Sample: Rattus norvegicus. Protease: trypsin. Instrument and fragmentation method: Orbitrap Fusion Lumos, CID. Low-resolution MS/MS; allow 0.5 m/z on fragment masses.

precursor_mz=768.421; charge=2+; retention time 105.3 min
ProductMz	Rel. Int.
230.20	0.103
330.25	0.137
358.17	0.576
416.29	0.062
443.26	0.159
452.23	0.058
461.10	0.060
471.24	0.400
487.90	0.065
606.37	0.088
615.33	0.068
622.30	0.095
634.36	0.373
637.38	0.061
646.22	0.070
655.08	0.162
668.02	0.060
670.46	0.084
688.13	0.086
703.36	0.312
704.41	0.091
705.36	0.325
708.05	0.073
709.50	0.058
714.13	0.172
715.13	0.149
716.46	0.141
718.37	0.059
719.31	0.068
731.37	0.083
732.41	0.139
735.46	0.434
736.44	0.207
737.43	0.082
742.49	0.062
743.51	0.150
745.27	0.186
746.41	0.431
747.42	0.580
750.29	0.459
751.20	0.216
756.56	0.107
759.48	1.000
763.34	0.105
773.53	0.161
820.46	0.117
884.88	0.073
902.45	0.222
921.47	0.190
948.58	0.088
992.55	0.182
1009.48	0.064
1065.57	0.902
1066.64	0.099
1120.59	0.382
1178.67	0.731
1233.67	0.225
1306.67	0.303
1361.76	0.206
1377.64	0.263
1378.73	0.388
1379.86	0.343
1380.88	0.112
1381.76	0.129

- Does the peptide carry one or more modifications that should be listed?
  Yes, it has a TMT 6/10/11-plex tag on the N-terminus.

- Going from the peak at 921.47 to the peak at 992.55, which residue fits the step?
  The interval measures 71.08 and matches alanine (A), residue mass 71.04.

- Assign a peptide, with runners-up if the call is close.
  [TMT6plex]-QIYEGTAQIQR [confident]

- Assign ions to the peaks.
  330.25 a1, 358.17 b1, 416.29 y3, 443.26 a2, 452.23 y8 2+, 471.24 b2, 606.37 a3, 615.33 y5, 634.36 b3, 716.46 y6, 735.46 a4, 745.27 b4-H2O, 746.41 b4-NH3, 759.48 precursor-H2O 2+, 763.34 b4, 773.53 y7, 820.46 b5, 902.45 y8, 921.47 b6, 992.55 b7, 1065.57 y9, 1066.64 y9 M+1, 1120.59 b8, 1178.67 y10, 1233.67 b9, 1361.76 b10

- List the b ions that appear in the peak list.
  b1, b2, b3, b4, b5, b6, b7, b8, b9 and b10.

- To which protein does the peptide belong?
  Medium-chain specific acyl-CoA dehydrogenase, mitochondrial (Acadm, P08503), residues 398 to 408.